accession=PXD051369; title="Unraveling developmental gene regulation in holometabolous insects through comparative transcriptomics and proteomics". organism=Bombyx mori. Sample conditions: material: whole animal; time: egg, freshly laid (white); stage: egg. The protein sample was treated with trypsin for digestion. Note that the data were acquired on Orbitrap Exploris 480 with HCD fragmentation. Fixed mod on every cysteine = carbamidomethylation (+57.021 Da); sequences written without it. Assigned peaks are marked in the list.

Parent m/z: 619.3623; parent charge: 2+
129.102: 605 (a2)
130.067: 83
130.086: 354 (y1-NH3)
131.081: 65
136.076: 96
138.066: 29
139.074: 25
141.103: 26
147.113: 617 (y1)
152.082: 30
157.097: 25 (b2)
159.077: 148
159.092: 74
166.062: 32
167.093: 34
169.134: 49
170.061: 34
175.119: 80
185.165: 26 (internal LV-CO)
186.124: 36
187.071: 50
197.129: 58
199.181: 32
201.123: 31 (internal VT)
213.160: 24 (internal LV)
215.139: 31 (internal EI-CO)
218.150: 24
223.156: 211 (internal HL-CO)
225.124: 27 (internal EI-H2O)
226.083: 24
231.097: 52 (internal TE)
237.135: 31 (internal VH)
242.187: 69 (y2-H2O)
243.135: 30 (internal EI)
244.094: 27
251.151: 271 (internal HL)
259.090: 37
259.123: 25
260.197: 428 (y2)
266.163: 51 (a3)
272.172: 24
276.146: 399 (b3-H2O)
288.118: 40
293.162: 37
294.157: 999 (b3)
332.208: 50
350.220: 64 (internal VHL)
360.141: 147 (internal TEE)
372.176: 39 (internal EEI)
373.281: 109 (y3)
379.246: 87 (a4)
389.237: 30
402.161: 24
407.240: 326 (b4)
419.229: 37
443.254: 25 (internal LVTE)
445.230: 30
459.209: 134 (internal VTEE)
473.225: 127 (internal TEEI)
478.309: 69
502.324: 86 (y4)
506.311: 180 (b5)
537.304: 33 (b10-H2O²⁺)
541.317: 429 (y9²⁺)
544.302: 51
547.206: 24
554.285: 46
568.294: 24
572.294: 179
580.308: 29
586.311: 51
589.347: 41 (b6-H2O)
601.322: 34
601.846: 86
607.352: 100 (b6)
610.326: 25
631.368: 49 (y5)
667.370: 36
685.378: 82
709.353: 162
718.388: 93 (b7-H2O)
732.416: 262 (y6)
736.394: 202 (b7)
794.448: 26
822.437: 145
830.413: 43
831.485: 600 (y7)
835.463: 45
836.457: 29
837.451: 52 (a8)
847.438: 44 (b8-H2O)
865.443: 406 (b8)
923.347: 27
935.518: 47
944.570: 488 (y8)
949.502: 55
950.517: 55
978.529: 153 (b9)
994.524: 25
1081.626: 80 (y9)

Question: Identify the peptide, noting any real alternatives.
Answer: GVHLVTEEILK (prob. 0.99)

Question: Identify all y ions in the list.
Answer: y1, y2, y3, y4, y5, y6, y7, y8 and y9.

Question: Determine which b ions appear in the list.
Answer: b2, b3, b4, b5, b6, b7, b8 and b9.